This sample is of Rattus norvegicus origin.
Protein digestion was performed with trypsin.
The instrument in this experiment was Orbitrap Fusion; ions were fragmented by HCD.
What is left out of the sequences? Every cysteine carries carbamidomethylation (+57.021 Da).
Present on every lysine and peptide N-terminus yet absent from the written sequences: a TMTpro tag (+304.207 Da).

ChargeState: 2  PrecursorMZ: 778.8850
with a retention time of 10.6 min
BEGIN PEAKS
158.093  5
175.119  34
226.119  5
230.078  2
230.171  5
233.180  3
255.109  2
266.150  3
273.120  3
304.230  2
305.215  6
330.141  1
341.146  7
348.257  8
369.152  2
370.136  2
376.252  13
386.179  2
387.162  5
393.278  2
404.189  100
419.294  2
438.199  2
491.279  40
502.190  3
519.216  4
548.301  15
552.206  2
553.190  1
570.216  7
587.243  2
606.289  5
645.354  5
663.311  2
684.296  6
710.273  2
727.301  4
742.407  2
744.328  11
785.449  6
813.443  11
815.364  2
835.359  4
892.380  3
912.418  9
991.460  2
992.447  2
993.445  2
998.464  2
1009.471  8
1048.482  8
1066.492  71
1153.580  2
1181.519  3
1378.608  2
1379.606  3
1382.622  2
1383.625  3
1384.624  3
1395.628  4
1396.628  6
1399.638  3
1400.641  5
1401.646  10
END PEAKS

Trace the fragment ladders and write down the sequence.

The 2+ precursor at m/z 778.8850 corresponds to a neutral mass of 1555.755 Da.

y ions in order from the C-terminus, measured from water plus a proton (19.018):
y1 175.119: +156.101 = R
y(n) 404.189: +229.070 = a gap that may be D + N (this step gives no order)
y(n) 519.216: +115.027 = D
y(n) 744.328: +225.112 = a gap that may be P + Q (this step gives no order)
y(n) 815.364: +71.036 = A
y(n) 912.418: +97.054 = P
y(n) 1009.471: +97.053 = P
y(n) 1066.492: +57.021 = G
y(n) 1181.519: +115.027 = D
Difference between MH+ and the last y ion: 375.24 = A with the terminal +304.21

b ions in order from the N-terminus, measured from a proton (1.007):
b1 376.252: +375.245 = A with the terminal +304.21
b2 491.279: +115.027 = D
b3 548.301: +57.022 = G
b4 645.354: +97.053 = P
b5 742.407: +97.053 = P
b6 813.443: +71.036 = A
b(n) 1153.580: +340.137 = a stretch that the mass alone does not identify

What the steps support is ADGPPA[gap 225.112]D[gap 229.070]R; they leave the rest open.

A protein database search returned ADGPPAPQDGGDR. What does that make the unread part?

225.112 = PQ (calculated 225.111)
229.070 = GGD (calculated 229.070)
Peptide mass: 1555.755 Da (calculated).

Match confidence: 99%
Peak labels:
- 158.093: y1-NH3
- 175.119: y1
- 226.119: internal-PQ
- 230.078: internal-DGG
- 266.150: internal-PPA
- 273.120: y2-NH3
- 305.215: tag ion
- 330.141: y3-NH3
- 341.146: internal-PQD
- 348.257: a1
- 376.252: b1
- 386.179: y4-H2O
- 387.162: y4-NH3
- 404.189: y4
- 491.279: b2
- 502.190: y5-NH3
- 519.216: y5
- 548.301: b3
- 570.216: internal-PQDGGD
- 606.289: internal-PPAPQD
- 645.354: b4
- 727.301: y7-NH3
- 742.407: b5
- 744.328: y7
- 785.449: a6
- 813.443: b6
- 815.364: y8
- 912.418: y9
- 991.460: y10-H2O
- 992.447: y10-NH3
- 993.445: y10-NH3 iso1
- 1009.471: y10
- 1048.482: y11-H2O
- 1066.492: y11
- 1153.580: b9
- 1181.519: y12